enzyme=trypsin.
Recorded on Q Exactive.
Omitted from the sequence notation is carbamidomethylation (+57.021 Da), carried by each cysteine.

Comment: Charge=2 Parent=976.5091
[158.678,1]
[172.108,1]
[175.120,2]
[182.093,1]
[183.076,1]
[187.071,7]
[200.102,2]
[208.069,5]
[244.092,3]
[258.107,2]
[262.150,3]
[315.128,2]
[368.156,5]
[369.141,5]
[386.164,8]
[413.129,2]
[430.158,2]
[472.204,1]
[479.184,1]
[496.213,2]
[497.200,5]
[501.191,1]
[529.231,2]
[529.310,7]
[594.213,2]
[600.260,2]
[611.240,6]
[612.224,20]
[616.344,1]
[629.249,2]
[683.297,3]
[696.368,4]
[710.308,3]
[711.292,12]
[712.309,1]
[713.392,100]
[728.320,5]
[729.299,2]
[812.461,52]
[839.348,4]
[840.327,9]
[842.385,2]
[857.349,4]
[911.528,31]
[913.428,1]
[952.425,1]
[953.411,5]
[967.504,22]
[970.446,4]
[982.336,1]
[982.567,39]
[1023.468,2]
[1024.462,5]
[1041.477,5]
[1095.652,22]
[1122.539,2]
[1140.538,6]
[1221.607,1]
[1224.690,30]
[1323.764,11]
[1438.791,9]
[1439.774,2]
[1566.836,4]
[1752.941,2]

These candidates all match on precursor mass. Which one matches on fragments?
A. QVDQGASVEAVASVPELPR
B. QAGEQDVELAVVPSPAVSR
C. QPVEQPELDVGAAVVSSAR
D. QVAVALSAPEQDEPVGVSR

B.

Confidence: firm, 99%
Peaks accounted for: 172.108 [a2] | 175.120 [y1] | 182.093 [b2-18] | 183.076 [b2-17] | 187.071 [int(GE)] | 200.102 [b2] | 244.092 [int(QD)] | 258.107 [int(EQ)] | 262.150 [y2] | 315.128 [int(GEQ)] | 368.156 [b4-18] | 369.141 [b4-17] | 386.164 [b4] | 430.158 [int(GEQD)] | 472.204 [int(EQDV)] | 496.213 [b5-18] | 497.200 [b5-17] | 529.310 [y5] | 611.240 [b6-18] | 612.224 [b6-17] | 616.344 [y6] | 629.249 [b6] | 696.368 [y7-17] | 710.308 [b7-18] | 711.292 [b7-17] | 713.392 [y7] | 728.320 [b7] | 812.461 [y8] | 839.348 [b8-18] | 840.327 [b8-17] | 857.349 [b8] | 911.528 [y9] | 952.425 [b9-18] | 953.411 [b9-17] | 967.504 [prec-18^2] | 970.446 [b9] | 982.567 [y10] | 1023.468 [b10-18] | 1024.462 [b10-17] | 1041.477 [b10] | 1095.652 [y11] | 1122.539 [b11-18] | 1140.538 [b11] | 1221.607 [b12-18] | 1224.690 [y12] | 1323.764 [y13] | 1438.791 [y14] | 1566.836 [y15]